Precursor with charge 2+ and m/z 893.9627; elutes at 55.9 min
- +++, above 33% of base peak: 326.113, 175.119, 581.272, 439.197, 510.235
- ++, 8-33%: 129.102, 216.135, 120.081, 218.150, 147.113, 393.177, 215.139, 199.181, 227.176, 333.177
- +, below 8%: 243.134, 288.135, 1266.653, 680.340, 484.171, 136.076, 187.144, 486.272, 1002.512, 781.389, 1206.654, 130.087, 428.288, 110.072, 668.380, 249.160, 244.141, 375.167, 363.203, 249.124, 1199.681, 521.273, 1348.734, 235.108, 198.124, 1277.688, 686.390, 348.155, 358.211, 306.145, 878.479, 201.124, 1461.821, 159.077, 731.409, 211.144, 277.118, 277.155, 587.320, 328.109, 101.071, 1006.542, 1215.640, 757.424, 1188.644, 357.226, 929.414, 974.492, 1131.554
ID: ASFSKPLFQTVAAIC[+47.9847]R - fairly confident, 90%
Elemental formula: C79H127N21O24S | Monoisotopic mass: 1785.9084 Da | Mass error: +1.4 ppm | Backbone bonds with an ion: 13 of 15 | Protein match: Fermitin family homolog 3 (Fermt3, Q8K1B8) | Organism: Mus musculus | Measured neutral mass: 1785.911 Da | Order not shown by the fragments: A1-S2, P6-L7
Ion assignments:
326.113 → y2
175.119 → y1
581.272 → y5
439.197 → y3
510.235 → y4
216.135 → internal SK
120.081 → F immonium
393.177 → b4
288.135 → b3-H2O
1266.653 → y11
680.340 → y6
486.272 → internal PLFQ
781.389 → y7
1206.654 → b11
375.167 → b4-H2O
363.203 → internal FSK
521.273 → b5
1348.734 → b13
235.108 → internal SF
198.124 → internal SK-H2O
1277.688 → b12
686.390 → internal PLFQTV
358.211 → internal PLF
306.145 → b3
878.479 → b8
201.124 → internal TV
1461.821 → b14
159.077 → b2
731.409 → b7
211.144 → internal PL
587.320 → internal PLFQT
101.071 → Q immonium
1006.542 → b9
1188.644 → b11-H2O

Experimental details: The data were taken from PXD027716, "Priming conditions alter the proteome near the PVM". The sample analysed here came from Mus musculus. Sample details: strain: T. gondii ME49 expressing GFP and luciferase; material: bone marrow-derived dendritic cells; treatment: Toxoplasma gondii infection; time: 2 h post-infection. Proteins were proteolysed with trypsin. Fragmentation by HCD; spectra measured on Q Exactive HF.